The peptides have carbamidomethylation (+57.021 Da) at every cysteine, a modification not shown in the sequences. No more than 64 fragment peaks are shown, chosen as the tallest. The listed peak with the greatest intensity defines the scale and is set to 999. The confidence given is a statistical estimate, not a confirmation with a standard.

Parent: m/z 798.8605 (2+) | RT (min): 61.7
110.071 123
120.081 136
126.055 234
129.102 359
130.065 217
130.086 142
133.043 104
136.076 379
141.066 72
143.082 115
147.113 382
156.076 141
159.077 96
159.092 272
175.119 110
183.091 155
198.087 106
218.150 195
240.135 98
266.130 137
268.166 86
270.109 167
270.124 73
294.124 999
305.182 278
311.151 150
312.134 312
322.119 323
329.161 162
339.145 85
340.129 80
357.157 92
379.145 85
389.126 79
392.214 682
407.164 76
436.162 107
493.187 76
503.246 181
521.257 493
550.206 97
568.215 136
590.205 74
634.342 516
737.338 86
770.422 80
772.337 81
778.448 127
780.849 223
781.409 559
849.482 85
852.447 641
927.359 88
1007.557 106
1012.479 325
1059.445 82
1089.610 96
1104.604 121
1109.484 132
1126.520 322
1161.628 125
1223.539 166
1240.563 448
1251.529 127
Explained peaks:
120.081,imm(F)
129.102,y1-18
130.086,y1-17
133.043,imm(C(cam))
141.066,internal SA-18
143.082,a1
147.113,y1
159.077,internal SA
159.092,imm(W)
218.150,y2
305.182,y3
329.161,a2
339.145,b2-18
340.129,b2-17
357.157,b2
379.145,internal CAF
389.126,internal NNC
392.214,y4
493.187,internal NCAF
503.246,y5-18
521.257,y5
568.215,b4-17
634.342,y6
781.409,y7
852.447,y8
1012.479,y9
1059.445,b8-17
1109.484,y10-17
1126.520,y10
1223.539,y11-17
1240.563,y11
Top candidate: (ac)-QWNNCAFLESSAK - 99%
Error: +1.6 ppm | Share of listed intensity explained: 58% | Bonds covered: 11 of 12 | Neutral mass: 1595.706 Da | Order not shown by the fragments: Q1-W2

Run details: Source species: Homo sapiens. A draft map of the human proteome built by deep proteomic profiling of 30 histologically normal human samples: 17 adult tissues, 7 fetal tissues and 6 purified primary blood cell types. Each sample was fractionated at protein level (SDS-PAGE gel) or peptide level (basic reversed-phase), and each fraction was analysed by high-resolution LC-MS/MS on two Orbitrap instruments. Sample conditions: clinical group: histologically normal; time: adult; material: natural killer cells; extract: SDS-PAGE gel protein fractionation; method: gel fractionation, LTQ Orbitrap Elite; fraction: 20. Enzyme used for proteolysis: trypsin. How were the ions fragmented? By HCD.